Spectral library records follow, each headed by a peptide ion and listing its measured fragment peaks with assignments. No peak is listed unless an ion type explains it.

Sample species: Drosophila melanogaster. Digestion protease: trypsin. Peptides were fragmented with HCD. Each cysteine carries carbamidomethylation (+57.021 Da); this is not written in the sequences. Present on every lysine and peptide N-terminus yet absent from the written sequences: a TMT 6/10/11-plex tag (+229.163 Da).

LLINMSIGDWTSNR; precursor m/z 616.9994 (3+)
- 1035.483	7 <y9>
- 948.454	11 <y8>
- 901.543	12 <b6>
- 883.529	21 <b6-H2O>
- 835.371	49 <y7>
- 814.505	14 <b5>
- 786.514	6 <a5>
- 778.351	7 <y6>
- 683.467	100 <b4>
- 663.322	50 <y5>
- 655.473	9 <a4>
- 569.424	60 <b3>
- 477.243	23 <y4>
- 456.339	90 <b2>
- 428.345	9 <a2>
- 376.195	12 <y3>
- 359.169	7 <y3-NH3>
- 343.255	46 <b1>
- 315.260	17 <a1>
- 272.136	11 <y2-NH3>
- 230.171	29 <tag ion>
- 201.124	5 <SI internal>
- 175.119	32 <y1>
- 173.129	18 <SI-CO internal>
- 171.113	6 <IG internal>
- 159.092	49 <immonium W>
- 158.093	9 <y1-NH3>
- 112.087	7 <immonium R-NH3>
Certainty: 99%

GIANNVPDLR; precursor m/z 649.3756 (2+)
- 1010.549	14 <b8>
- 993.526	3 <b8-NH3>
- 898.474	5 <y8>
- 798.469	12 <b6>
- 770.474	10 <a6>
- 699.401	36 <b5>
- 671.405	10 <a5>
- 585.358	17 <b4>
- 500.283	6 <y4>
- 483.257	9 <y4-NH3>
- 471.314	8 <b3>
- 400.277	13 <b2>
- 372.281	12 <a2>
- 326.171	3 <PDL internal>
- 288.203	100 <y2>
- 287.191	9 <b1>
- 271.177	11 <y2-NH3>
- 259.197	3 <a1>
- 230.170	23 <tag ion>
- 213.087	10 <PD internal>
- 175.119	38 <y1>
- 158.093	9 <y1-NH3>
- 112.087	3 <immonium R-NH3>
Certainty: 99%

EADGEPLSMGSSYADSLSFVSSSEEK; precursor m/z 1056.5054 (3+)
- 1228.629	6 <y9>
- 1216.569	7 <b10>
- 1141.595	6 <y8>
- 1028.510	17 <b8>
- 1010.499	20 <b8-H2O>
- 994.526	12 <y7>
- 941.479	24 <b7>
- 913.483	9 <a7>
- 895.457	25 <y6>
- 828.395	14 <b6>
- 808.427	15 <y5>
- 731.342	100 <b5>
- 721.394	9 <y4>
- 703.346	34 <a5>
- 634.360	9 <y3>
- 602.299	17 <b4>
- 545.277	44 <b3>
- 505.318	14 <y2>
- 430.249	8 <b2>
- 376.275	28 <y1>
- 359.212	16 <b1>
- 350.134	8 <YAD internal>
- 298.176	7 <PLS internal>
- 280.166	21 <PLS-H2O internal>
- 251.103	6 <SY internal>
- 235.108	14 <YA internal>
- 230.170	46 <tag ion>
- 223.108	11 <SY-CO internal>
- 211.144	9 <PL internal>
- 207.113	20 <YA-CO internal>
- 183.149	8 <PL-CO internal>
- 136.076	38 <immonium Y>
- 120.081	15 <immonium F>
- 104.053	13 <immonium M>
Certainty: 99%

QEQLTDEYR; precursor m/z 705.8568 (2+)
- 1073.534	28 <b7>
- 1053.487	23 <y8>
- 1045.540	11 <a7>
- 944.491	72 <b6>
- 924.444	18 <y7>
- 829.464	11 <b5>
- 796.385	12 <y6>
- 728.416	29 <b4>
- 700.421	12 <a4>
- 683.300	10 <y5>
- 615.332	67 <b3>
- 587.336	14 <a3>
- 487.273	39 <b2>
- 467.226	77 <y3>
- 459.278	13 <a2>
- 358.229	35 <b1>
- 338.183	100 <y2>
- 330.234	24 <a1>
- 321.156	26 <y2-NH3>
- 258.109	10 <EQ internal>
- 230.170	65 <tag ion>
- 217.082	11 <TD internal>
- 175.119	85 <y1>
- 158.093	35 <y1-NH3>
- 136.076	87 <immonium Y>
- 112.087	13 <immonium R-NH3>
Certainty: 99%

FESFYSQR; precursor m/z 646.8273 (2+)
- 740.381	28 <b4>
- 722.371	11 <b4-H2O>
- 712.388	24 <a4>
- 593.314	50 <b3>
- 575.302	20 <b3-H2O>
- 565.319	13 <a3>
- 553.273	14 <y4>
- 506.282	36 <b2>
- 478.287	19 <a2>
- 377.238	12 <b1>
- 364.151	13 <ESF internal>
- 349.243	12 <a1>
- 346.140	14 <ESF-H2O internal>
- 303.177	15 <y2>
- 286.151	15 <y2-NH3>
- 235.108	15 <SF internal>
- 230.170	84 <tag ion>
- 216.098	18 <SQ internal>
- 207.113	16 <SF-CO internal>
- 175.119	48 <y1>
- 158.093	18 <y1-NH3>
- 136.076	100 <immonium Y>
- 120.081	89 <immonium F>
- 112.087	12 <immonium R-NH3>
Certainty: 99%